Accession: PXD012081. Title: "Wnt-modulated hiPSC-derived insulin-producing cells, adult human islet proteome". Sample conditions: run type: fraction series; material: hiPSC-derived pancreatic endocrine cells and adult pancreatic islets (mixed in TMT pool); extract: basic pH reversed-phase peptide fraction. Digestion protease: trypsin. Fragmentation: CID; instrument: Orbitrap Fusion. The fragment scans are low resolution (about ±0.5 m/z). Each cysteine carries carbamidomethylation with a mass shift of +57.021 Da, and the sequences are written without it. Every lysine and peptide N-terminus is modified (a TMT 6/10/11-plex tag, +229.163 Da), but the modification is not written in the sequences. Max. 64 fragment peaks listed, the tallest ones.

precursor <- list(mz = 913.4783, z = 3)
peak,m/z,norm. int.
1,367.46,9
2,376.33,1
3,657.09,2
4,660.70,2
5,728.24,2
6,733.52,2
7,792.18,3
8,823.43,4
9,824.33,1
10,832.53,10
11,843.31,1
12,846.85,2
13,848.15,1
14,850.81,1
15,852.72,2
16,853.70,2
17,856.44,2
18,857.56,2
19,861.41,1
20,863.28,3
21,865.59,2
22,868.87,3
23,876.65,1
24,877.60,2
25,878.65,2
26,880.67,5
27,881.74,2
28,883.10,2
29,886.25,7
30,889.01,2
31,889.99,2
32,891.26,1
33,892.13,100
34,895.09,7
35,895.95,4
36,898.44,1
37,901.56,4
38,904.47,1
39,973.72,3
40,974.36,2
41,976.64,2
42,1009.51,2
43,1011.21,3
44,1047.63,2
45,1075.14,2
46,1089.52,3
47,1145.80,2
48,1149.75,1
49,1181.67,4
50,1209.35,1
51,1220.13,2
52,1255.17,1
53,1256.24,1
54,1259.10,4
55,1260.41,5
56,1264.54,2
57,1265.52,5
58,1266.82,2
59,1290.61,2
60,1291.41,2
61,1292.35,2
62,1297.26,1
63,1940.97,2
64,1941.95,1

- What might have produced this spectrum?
  1) M(+15.99)ALCAPADQSQSWAQDKK: 99%

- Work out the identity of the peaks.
  - y2, 733.52
- y2²⁺, 367.46
- y5, 1047.63
- y10²⁺, 832.53
- y11²⁺, 889.99
- y13²⁺, 974.36
- y14²⁺, 1009.51
- y15²⁺, 1089.52
- y17²⁺, 1181.67
- b10, 1290.61
- y10-H2O²⁺, 823.43